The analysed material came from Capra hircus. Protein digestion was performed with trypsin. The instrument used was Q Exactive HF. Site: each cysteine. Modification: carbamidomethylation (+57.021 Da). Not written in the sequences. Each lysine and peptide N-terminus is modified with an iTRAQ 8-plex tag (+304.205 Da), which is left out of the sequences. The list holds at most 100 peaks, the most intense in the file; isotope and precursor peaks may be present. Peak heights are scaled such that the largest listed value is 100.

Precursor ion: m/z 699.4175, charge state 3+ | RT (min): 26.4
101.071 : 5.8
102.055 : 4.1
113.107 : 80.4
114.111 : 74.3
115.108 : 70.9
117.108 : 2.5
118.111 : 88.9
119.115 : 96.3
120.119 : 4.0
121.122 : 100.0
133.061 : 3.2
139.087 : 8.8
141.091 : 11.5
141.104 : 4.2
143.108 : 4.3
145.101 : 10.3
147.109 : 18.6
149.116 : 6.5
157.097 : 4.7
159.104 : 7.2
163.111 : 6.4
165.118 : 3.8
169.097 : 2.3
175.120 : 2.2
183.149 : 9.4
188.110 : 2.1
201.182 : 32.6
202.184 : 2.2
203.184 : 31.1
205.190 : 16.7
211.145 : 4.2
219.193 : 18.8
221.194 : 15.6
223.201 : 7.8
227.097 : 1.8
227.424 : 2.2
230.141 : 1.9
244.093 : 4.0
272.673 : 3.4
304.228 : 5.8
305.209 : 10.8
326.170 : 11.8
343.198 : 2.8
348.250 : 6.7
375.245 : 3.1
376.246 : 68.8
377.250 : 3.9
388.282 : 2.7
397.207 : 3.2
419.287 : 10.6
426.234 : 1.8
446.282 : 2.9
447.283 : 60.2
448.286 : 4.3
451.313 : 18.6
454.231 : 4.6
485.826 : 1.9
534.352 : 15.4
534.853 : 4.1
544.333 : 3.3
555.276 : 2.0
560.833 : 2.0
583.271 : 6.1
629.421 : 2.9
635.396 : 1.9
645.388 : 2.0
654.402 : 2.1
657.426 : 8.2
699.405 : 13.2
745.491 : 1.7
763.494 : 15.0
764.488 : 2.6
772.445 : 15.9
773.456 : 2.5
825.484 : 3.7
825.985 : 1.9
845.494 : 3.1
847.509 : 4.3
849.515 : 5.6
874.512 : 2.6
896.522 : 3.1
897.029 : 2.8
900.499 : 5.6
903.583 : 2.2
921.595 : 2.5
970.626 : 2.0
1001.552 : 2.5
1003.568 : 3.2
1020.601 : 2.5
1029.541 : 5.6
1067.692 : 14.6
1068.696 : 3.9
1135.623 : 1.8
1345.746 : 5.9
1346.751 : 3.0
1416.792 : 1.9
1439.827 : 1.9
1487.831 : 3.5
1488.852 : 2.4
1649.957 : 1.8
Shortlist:
* AAPIDQEPSKK, 99%
Intensity explained: 70%
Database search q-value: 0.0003
Precursor neutral mass: 2095.231 Da
Peak assignments: 121.122 [tag reporter] | 119.115 [tag reporter] | 118.111 [tag reporter] | 113.107 [tag reporter] | 114.111 [tag reporter] | 115.108 [tag reporter] | 376.246 [b1] | 447.283 [b2] | 451.313 [y1] | 772.445 [b5] | 534.352 [y4++] | 1067.692 [y4] | 326.170 [int PID] | 305.209 [tag ion] | 419.287 [a2] | 657.426 [b4] | 348.250 [a1] | 583.271 [int PIDQE] | 101.071 [imm(Q)] | 900.499 [b6] | 1029.541 [b7] | 448.286 [b2 isotope] | 102.055 [imm(E)] | 534.853 [y4++ isotope] | 120.119 [tag reporter] | 1068.696 [y4 isotope] | 377.250 [b1 isotope] | 825.484 [y9++] | 544.333 [b3] | 397.207 [int APID] | 629.421 [a4] | 1001.552 [a7] | 773.456 [b5 isotope] | 117.108 [tag reporter] | 654.402 [y6-NH3++] | 970.626 [y3] | 825.985 [y9++ isotope] | 485.826 [y3++] | 1439.827 [y7] | 1649.957 [y9]